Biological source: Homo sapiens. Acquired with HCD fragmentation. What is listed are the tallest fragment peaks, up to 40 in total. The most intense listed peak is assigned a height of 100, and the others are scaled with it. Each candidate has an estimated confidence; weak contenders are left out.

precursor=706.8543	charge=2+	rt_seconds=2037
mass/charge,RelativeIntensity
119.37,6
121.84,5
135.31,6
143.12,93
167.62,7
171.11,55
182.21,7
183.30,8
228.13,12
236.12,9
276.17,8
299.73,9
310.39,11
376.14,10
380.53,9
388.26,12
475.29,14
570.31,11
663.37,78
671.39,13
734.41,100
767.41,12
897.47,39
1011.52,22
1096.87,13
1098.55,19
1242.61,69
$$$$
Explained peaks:
  143.12 a2
  171.11 b2
  228.13 b3
  388.26 y4
  475.29 y5
  663.37 y7
  734.41 y8
  897.47 y9
  1011.52 y10
  1098.55 y11
  1242.61 y13
Leading candidate: AVGSSNYASTSAGLK
Chance of being right: 0.99
Formula: C59H97N17O23 | Mass error: -0.2 ppm | Bond coverage: 9 of 14 | Protein match: BRISC complex subunit Abraxas 2 (ABRAXAS2, Q15018) | Organism: Homo sapiens